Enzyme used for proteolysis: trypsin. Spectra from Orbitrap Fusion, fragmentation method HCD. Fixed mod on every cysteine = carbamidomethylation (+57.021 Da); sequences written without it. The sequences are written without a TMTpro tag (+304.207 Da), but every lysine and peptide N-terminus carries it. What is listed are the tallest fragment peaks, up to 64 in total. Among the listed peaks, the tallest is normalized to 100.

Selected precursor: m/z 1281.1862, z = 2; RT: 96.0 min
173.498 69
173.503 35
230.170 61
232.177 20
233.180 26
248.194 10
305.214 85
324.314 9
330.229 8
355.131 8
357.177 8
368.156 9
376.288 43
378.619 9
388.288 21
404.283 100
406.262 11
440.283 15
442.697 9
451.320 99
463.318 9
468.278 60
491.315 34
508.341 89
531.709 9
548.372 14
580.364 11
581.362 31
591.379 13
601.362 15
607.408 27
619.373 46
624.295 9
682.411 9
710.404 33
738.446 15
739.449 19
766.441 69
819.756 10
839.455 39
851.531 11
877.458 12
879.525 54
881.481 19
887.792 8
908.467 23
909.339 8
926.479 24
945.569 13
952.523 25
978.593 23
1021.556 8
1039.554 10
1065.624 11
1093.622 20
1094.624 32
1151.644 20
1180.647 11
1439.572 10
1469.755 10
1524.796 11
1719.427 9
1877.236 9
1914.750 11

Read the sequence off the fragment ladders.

For precursor m/z 1281.1862 and charge 2+: neutral mass 2560.358 Da.

y ladder, read from the C-terminal end, beginning with water plus a proton (19.018):
y1 451.320: +432.302 = K(+304.21)
y2 508.341: +57.021 = G
y3 607.408: +99.067 = V
y5 881.481: +274.073 = possibly C(+57.02) + N (order not shown)
y6 952.523: +71.042 = A
Delta (MH+ - last y): 1608.84 = an open gap

b series | from N-terminus | start H+ (1.007):
b1 404.283: +403.276 = V with the terminal +304.21
b2 491.315: +87.032 = S
b3 619.373: +128.058 = Q
b4 766.441: +147.068 = F
b5 879.525: +113.084 = L/I
b6 978.593: +99.068 = V
b7 1093.622: +115.029 = D

Across the two ladders, b 1093.622 to the complement of y 952.523: 516.23 = an open gap

From these steps alone: VSQFLVD[516.23 Da]A[274.073 Da]VGK. Read L as L or I.

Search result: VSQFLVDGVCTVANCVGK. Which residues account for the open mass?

GVC(+57.02)TV weighs 516.237, for the gap of 516.23.
NC(+57.02) weighs 274.074, for the gap of 274.073.
The peptide's calculated mass is 2560.364 Da.

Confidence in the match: 99%
Explained peaks: 305.21 whole tag | 376.29 a1 | 404.28 b1 | 451.32 y1 | 463.32 a2 | 491.32 b2 | 508.34 y2 | 591.38 a3 | 601.36 b3-H2O | 607.41 y3 | 619.37 b3 | 738.45 a4 | 766.44 b4 | 851.53 a5 | 879.53 b5 | 881.48 y5 | 952.52 y6 | 978.59 b6 | 1065.62 a7 | 1093.62 b7